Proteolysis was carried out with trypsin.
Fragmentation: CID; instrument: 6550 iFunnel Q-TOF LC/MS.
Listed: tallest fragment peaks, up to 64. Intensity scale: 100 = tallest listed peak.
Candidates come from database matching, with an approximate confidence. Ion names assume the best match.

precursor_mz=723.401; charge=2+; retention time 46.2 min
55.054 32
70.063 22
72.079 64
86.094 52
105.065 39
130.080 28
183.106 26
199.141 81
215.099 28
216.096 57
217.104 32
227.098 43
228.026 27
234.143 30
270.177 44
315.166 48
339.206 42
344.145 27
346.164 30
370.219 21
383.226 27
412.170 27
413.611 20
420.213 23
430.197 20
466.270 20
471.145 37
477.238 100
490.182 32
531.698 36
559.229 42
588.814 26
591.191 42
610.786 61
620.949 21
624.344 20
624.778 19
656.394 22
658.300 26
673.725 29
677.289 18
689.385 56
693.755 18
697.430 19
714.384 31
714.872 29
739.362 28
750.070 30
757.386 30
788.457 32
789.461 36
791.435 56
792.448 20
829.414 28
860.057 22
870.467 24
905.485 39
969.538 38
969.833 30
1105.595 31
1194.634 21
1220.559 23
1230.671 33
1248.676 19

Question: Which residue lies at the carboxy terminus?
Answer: It is arginine (R).

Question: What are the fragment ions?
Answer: y3 at 466.270; y6 at 791.435; y7 at 905.485; y9 at 1105.595; y10^2 at 588.814; y11^2 at 624.344; b2 at 199.141; b3 at 270.177; y11-NH3 at 1230.671; parent-H2O^2 at 714.384; Imm-P at 70.063; Imm-V at 72.079; Imm-L/I at 86.094

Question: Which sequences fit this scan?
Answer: VVAASLNPIDYKR
Assignment confidence: 0.90
Other contenders: -

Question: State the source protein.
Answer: Quinone oxidoreductase-like protein (L484_020497, W9S0M4, Morus notabilis), residues 51 to 63.

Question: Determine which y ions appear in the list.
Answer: y3, y6, y7, y9, y10 and y11.